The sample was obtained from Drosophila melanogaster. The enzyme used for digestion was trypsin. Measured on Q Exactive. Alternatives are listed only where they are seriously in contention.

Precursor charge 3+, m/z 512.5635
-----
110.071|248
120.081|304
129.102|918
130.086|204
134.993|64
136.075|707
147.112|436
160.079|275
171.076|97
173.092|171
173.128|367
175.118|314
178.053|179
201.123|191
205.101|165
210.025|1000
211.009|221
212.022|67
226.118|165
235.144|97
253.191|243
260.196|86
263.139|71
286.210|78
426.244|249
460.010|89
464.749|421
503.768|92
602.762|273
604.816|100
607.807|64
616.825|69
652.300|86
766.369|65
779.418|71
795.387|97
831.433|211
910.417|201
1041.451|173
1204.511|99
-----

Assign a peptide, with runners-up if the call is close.
MTVYMDKEDFEK - very strong, 99%

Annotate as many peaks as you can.
mz,ion
147.112,y1
795.387,y6
910.417,y7
1041.451,y8
1204.511,y9
602.762,y9²⁺
652.300,y10²⁺
129.102,y1-H2O
130.086,y1-NH3
205.101,a2
120.081,immonium F
136.075,immonium Y

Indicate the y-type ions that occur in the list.
y1, y6, y7, y8, y9 and y10.

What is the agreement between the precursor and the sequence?
Calculation gives m/z 512.5634, hence an error of +0.2 ppm.